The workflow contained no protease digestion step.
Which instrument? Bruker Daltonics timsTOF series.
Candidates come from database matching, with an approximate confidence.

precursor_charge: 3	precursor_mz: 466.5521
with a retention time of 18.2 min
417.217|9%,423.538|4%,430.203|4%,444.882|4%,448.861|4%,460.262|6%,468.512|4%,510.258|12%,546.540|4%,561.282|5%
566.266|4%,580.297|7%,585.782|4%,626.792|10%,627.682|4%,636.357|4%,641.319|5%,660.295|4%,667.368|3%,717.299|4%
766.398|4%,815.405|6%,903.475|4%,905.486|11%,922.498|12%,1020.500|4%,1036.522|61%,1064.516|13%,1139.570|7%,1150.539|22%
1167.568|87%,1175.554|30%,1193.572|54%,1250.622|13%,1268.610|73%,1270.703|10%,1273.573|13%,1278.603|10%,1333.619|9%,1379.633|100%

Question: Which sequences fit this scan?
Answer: ETMDREFRKW
Match confidence: 85%

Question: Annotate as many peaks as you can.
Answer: [(636.357, "y4"), (1036.522, "y7"), (1167.568, "y8"), (1268.610, "y9"), (423.538, "y9^3"), (1193.572, "b9"), (903.475, "y6-H2O"), (510.258, "y7-NH3^2"), (1150.539, "y8-NH3"), (1250.622, "y9-H2O"), (1175.554, "b9-H2O")]